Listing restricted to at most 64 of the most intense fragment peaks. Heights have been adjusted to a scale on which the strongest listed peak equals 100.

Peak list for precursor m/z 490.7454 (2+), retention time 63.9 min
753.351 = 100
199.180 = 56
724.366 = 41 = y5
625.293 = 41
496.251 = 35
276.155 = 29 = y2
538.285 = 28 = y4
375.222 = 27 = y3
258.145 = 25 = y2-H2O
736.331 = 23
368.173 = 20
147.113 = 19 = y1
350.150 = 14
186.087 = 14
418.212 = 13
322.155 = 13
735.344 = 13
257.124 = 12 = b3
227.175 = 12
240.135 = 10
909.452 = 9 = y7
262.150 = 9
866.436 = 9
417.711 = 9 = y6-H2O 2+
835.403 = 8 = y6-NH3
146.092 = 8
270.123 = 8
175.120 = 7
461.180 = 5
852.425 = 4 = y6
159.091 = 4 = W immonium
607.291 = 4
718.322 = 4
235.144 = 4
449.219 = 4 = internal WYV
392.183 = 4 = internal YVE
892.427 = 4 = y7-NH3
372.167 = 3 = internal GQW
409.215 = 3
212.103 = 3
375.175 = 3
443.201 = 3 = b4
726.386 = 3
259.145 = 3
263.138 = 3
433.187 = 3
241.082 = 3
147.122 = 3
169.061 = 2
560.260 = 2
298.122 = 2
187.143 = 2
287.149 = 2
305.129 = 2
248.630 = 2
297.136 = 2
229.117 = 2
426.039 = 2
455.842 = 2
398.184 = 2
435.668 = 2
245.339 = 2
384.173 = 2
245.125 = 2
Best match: AGQWYVEK
Confidence in the match: 0.99
Modified residues: none; Theoretical neutral mass: 979.4763 Da; Share of listed intensity explained: 33%; Species: Bdellovibrio bacteriovorus
Likely also present: LLQESFSR (2+, m/z 490.26): y1 = 175.120, b2 = 227.175, y2 = 262.150, y4 = 496.251, y5 = 625.293, y6 = 753.351, y7 = 866.436

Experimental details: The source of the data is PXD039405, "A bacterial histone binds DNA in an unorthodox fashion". Recorded for this sample: organism: Bdellovibrio bacteriovorus; material: cells; extract: whole cell extract; method: Q Exactive, HCD, 120 min gradient. Peptides were generated by digestion with trypsin. Precursor fragmentation: HCD.